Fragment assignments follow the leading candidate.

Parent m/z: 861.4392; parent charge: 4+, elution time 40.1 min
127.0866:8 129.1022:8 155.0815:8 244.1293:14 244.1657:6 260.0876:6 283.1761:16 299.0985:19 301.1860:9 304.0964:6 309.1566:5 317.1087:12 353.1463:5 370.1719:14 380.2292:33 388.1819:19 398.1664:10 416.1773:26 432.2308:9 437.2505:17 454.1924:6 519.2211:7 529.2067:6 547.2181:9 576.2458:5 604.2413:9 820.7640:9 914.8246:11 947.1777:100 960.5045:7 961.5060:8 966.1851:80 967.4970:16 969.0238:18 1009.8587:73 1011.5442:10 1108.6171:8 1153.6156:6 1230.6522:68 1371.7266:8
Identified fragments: 127.0866 GP-CO internal, 129.1022 y1-H2O+, 155.0815 GP internal, 244.1293 SGV internal, 244.1657 y2+, 260.0876 b3+, 283.1761 y3-H2O+, 299.0985 b4-H2O+, 301.1860 y3+, 309.1566 GPPG internal, 317.1087 b4+, 370.1719 PSGQ internal, 380.2292 PPGK internal, 388.1819 a5+, 398.1664 b5-H2O+, 416.1773 b5+, 437.2505 PGKPG internal, 519.2211 a6+, 529.2067 b6-H2O+, 547.2181 b6+, 576.2458 a7+, 604.2413 b7+, 820.7640 y26+++, 914.8246 y29+++, 947.1777 y30+++, 960.5045 y20-NH3++, 966.1851 y31+++, 969.0238 y20++, 1009.8587 y32+++, 1153.6156 y24++, 1230.6522 y26++, 1371.7266 y29++
Peptide: GDSGVMGPPGKPGPSGQPGRPGPPGPPPAGQLIM[Oxidation]GPK
Probability correct: 85%
Close rivals: other (15%)
Modified residues: oxidation on M34 | Molecular formula: C150H240N44O45S2 | Intensity explained: 90% | Bond coverage: 11 of 36 | From protein: Acetylcholinesterase collagenic tail peptide (COLQ, Q9Y215) | Position in protein: 243-279 | Species: Homo sapiens

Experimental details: Sample species: Homo sapiens. enzyme=trypsin. MS/MS fragmentation: HCD.